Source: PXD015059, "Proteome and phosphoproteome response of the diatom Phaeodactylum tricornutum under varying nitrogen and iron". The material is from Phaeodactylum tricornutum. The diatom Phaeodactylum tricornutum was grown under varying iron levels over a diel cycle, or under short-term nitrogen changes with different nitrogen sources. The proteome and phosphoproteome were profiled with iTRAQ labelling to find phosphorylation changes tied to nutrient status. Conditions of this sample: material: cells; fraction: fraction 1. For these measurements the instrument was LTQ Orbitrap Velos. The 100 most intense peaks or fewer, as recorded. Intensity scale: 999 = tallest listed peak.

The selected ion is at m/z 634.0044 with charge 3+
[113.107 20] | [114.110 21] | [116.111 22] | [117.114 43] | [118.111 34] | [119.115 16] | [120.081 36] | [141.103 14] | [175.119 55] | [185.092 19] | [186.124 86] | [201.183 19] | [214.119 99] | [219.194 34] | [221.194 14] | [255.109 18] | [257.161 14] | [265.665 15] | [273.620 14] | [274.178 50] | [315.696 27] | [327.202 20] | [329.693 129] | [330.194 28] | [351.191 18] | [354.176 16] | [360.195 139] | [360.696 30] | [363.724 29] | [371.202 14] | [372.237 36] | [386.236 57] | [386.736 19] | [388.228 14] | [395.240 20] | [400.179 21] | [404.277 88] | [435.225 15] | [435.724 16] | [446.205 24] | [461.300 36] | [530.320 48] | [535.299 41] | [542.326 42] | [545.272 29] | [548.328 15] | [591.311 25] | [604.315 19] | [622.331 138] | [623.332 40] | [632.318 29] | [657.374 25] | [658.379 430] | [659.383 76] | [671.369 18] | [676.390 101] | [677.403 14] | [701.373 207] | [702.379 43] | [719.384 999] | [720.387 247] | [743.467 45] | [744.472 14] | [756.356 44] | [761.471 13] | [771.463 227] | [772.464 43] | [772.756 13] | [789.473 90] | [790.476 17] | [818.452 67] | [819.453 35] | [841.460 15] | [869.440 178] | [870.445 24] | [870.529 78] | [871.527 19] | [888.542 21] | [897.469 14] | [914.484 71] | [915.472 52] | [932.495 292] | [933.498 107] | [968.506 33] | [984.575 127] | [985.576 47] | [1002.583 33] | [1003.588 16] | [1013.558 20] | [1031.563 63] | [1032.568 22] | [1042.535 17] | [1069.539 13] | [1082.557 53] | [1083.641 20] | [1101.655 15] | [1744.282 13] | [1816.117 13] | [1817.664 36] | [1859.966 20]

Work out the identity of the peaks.
719.384	y_6
658.379	b_4-H3PO4
932.495	y_8
720.387	y_6 isotope
771.463	b_5-H3PO4
701.373	y_6-H2O
869.440	b_5
360.195	y_6++
622.331	y_5
984.575	b_7-H3PO4
933.498	y_8 isotope
214.119	int VN
404.277	b_1
186.124	int VN-CO
870.529	b_6-H3PO4
659.383	b_4-H3PO4 isotope
914.484	y_8-H2O
818.452	y_7
1031.563	y_9
175.119	y_1
1082.557	b_7
915.472	y_8-NH3
530.320	b_3-H3PO4
985.576	b_7-H3PO4 isotope
756.356	b_4
702.379	y_6-H2O isotope
772.464	b_5-H3PO4 isotope
117.114	reporter
535.299	y_4
623.332	y_5 isotope
461.300	b_2
819.453	y_7 isotope
118.111	reporter
968.506	b_6
360.696	y_6++ isotope
545.272	int PSFNV
870.445	b_5 isotope
446.205	int PSFN
1032.568	y_9 isotope
116.111	reporter
114.110	reporter
327.202	int LVN
1083.641	b_8-H3PO4
1013.558	y_9-H2O
113.107	reporter
185.092	int PS
871.527	b_6-H3PO4 isotope
604.315	y_5-H2O
351.191	y_6-H2O++
671.369	y_12-H3PO4++
119.115	reporter
841.460	a_5
388.228	y_3
257.161	y_2-NH3
371.202	y_3-NH3

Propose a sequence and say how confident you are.
(+304.21)-VGS(+79.97)QLVNVPSFNVR [99%]

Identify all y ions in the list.
y1, y3, y4, y5, y6, y7, y8 and y9.

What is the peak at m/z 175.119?
The peak at m/z 175.119 belongs to y_1, i.e. the last residue (R), charge 1+.

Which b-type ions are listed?
b1, b2, b4, b5, b6 and b7.

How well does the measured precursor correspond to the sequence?
The expected m/z is 634.0047, making the error -0.4 ppm.